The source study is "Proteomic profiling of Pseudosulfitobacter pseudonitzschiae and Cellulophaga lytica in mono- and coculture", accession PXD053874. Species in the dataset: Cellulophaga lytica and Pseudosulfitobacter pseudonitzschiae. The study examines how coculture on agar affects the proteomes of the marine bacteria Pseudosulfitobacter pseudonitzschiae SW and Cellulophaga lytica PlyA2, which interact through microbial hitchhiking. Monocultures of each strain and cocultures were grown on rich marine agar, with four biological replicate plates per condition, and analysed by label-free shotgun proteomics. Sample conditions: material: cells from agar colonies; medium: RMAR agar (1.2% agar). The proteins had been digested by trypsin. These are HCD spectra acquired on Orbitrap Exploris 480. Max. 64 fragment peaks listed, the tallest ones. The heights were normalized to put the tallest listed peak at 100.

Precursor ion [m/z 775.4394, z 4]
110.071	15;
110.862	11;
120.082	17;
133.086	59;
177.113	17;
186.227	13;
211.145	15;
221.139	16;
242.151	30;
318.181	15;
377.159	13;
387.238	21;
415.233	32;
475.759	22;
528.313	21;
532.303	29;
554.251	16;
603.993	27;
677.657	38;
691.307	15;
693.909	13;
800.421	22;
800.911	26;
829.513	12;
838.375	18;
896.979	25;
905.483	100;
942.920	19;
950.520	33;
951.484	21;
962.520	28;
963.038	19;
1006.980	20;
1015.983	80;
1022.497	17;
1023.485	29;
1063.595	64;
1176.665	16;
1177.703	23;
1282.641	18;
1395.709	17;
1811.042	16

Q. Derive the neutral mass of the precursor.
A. 3097.728 Da, i.e. (m/z − 1.00728) × 4.

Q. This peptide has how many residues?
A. The peptide has 27 residues.

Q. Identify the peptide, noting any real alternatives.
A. LQAFGKAYAIIIPLGFIFIALFHHFNH
Reliability: 99%

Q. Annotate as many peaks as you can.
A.
- 554.251: y4
- 691.307: y5
- 838.375: y6
- 1022.497: y8
- 1282.641: y10
- 1395.709: y11
- 800.421: y13++
- 905.483: y15++
- 603.993: y15+++
- 242.151: b2
- 950.520: b9
- 475.759: b9++
- 1063.595: b10
- 532.303: b10++
- 1176.665: b11
- 693.909: b13++
- 896.979: y15-NH3++
- 211.145: int. IP
- 318.181: int. LGF
- 415.233: int. PLGF
- 110.071: imm(H)
- 120.082: imm(F)

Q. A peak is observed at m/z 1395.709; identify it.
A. Peak m/z 1395.709 -> y11: the last 11 residues (IFIALFHHFNH), charge 1+.

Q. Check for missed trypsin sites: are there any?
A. 1; cleavage was missed after K6.